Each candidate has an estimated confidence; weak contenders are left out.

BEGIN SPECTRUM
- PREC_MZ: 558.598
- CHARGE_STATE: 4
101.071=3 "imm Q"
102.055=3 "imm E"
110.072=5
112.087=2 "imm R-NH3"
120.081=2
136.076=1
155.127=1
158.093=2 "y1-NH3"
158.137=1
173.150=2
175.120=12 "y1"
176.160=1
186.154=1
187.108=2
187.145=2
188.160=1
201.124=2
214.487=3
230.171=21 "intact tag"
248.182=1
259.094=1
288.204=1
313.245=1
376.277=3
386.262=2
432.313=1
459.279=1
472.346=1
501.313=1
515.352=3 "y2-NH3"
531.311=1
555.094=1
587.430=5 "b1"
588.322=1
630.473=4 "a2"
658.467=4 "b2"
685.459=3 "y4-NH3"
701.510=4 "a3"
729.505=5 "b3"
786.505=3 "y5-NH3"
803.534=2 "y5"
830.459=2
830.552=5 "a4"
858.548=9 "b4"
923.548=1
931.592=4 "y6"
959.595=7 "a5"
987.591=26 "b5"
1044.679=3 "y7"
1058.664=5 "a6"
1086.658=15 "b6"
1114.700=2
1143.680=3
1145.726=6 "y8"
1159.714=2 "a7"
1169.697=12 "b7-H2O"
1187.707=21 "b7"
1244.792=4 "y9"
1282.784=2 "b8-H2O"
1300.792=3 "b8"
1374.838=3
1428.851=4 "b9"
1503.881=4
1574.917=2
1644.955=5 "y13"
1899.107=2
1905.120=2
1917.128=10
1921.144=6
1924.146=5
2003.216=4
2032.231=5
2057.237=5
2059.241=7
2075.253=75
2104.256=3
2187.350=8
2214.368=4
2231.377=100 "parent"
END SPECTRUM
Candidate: [TMT6plex]-K[TMT6plex]AAEEVTLQTGIK[TMT6plex]R
Estimated confidence: firm
Calculated monoisotopic mass: 2230.3618 Da
Matched intensity: 61%
Bonds covered: 10 of 13
From protein: Methionine synthase (MTR, Q99707)
Protein's organism: Homo sapiens
Order not shown by the fragments: T10-K13

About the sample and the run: The analysed material came from Homo sapiens. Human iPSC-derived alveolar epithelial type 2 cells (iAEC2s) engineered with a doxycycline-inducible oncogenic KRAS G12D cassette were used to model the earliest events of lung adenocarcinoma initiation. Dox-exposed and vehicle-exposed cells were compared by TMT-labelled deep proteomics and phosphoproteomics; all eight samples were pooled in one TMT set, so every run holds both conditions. Recorded for this sample: strain: iPSC line with NKX2-1 GFP and SFTPC tdTomato reporters; material: iPSC-derived alveolar epithelial type 2 cells; genotype: doxycycline-inducible KRAS G12D in AAVS1; extract: whole proteome; tmt mix: doxycycline vs vehicle. Proteolysis: trypsin. Acquired on Q Exactive HF-X. Fragment peaks have been charge-reduced to 1+ wherever their charge could be determined.